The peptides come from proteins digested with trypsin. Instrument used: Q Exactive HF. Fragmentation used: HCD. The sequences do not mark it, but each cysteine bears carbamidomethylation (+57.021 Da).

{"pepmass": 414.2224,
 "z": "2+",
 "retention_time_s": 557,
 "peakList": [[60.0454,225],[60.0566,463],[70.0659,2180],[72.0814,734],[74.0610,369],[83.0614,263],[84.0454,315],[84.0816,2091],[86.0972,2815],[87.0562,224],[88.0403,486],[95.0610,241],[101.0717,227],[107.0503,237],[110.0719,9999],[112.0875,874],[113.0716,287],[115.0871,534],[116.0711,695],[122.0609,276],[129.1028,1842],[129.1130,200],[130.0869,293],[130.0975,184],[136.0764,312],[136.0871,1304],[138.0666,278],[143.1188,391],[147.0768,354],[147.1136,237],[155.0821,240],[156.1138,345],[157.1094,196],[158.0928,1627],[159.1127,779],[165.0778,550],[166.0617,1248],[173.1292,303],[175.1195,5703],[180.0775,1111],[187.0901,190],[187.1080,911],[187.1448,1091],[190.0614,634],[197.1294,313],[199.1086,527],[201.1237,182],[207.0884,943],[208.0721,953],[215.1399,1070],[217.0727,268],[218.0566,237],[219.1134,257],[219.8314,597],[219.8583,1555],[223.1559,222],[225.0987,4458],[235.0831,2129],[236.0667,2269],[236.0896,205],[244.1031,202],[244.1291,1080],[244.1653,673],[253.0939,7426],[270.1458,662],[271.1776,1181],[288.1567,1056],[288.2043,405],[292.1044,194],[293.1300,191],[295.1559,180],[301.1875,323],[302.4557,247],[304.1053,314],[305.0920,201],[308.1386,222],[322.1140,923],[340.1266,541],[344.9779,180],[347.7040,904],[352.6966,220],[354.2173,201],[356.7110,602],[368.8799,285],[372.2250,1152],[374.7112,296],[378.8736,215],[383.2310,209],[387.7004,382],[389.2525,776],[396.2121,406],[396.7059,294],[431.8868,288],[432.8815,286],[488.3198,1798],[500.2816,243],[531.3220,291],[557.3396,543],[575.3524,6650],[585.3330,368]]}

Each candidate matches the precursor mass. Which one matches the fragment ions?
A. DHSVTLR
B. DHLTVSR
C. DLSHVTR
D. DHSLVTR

Answer: A

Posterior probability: 99%
Identified fragments: 60.0454 immonium S; 72.0814 immonium V; 74.0610 immonium T; 86.0972 immonium L/I; 88.0403 a1; 110.0719 immonium H; 112.0875 immonium R-NH3; 129.1130 immonium R; 157.1094 y1-H2O; 158.0928 y1-NH3; 159.1127 SV-CO internal; 173.1292 VT-CO internal; 175.1195 y1; 187.1080 SV internal; 187.1448 TL-CO internal; 197.1294 TL-H2O internal; 201.1237 VT internal; 215.1399 TL internal; 225.0987 a2; 235.0831 b2-H2O; 253.0939 b2; 270.1458 SVT-H2O internal; 271.1776 y2-NH3; 288.1567 SVT internal; 288.2043 y2; 322.1140 b3-H2O; 340.1266 b3; 347.7040 y6-H2O 2+; 356.7110 y6 2+; 372.2250 y3-NH3; 389.2525 y3; 488.3198 y4; 557.3396 y5-H2O; 575.3524 y5